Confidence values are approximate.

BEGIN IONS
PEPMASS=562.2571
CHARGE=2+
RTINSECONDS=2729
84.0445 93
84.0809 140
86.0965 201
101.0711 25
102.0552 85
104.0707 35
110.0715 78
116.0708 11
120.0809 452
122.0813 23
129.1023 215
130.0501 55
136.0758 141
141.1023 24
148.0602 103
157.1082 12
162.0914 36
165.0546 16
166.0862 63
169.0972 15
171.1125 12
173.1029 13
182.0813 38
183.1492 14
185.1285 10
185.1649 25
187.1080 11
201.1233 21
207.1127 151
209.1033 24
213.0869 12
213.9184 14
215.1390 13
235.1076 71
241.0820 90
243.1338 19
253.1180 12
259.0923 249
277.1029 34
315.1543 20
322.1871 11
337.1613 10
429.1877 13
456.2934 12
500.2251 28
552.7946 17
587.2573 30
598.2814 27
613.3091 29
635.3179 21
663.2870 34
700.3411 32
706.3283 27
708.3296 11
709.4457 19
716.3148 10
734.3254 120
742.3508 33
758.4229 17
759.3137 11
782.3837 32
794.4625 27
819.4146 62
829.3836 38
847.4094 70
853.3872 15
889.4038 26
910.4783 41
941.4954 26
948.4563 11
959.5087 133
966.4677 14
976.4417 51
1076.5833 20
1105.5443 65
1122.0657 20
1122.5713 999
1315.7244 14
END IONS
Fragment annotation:
  120.0809 immonium F
  259.0923 y2-18
  86.0965 immonium L/I
  207.1127 a2
  136.0758 immonium Y
  734.3254 b6
  148.0602 y1
  84.0445 immonium E-18
  102.0552 immonium E
  110.0715 immonium H
  235.1076 b2
  847.4094 b7
  819.4146 a7
  130.0501 y1-18
  976.4417 b8
  277.1029 y2
  663.2870 b5
  500.2251 int(YQHA)
  706.3283 a6
  598.2814 y5
  889.4038 y7
  101.0711 immonium Q
  429.1877 int(YQH)
  948.4563 a8
  708.3296 y6-18
  322.1871 int(HAI)
  716.3148 b6-18
  337.1613 int(QHA)
Candidates, best first:
1. FSYQHAIEE, probability 0.99
Modifications: none
Precursor mass error: +1.3 ppm
Explained intensity: 46%
Source protein: Eukaryotic translation initiation factor 3 subunit H (EIF3H, O15372)
Taxon: Homo sapiens
Precursor neutral mass: 1122.500 Da
Residues whose order the peaks leave open: F1-S2, Y3-Q4

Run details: Species in the dataset: Homo sapiens and Human immunodeficiency virus 1. HLA class I-peptide complexes immunoprecipitated with W6/32 from infected cells, acid-eluted, RP-HPLC pre-fractionated into odd/even pools; nanoLC C18 60 min gradient, Q Exactive HF-X DDA, HCD. The sample: strain: CD4.221-C*12:02; material: B lymphoblastoid cells; treatment: HIV-1 NL4-3 PolV472A infection; genotype: virus Pol V472A mutant; time: 3 days post infection; extract: HLA class I peptides (W6/32 immunoprecipitation); fraction: odd fraction pool. Sample preparation did not include digestion with a protease.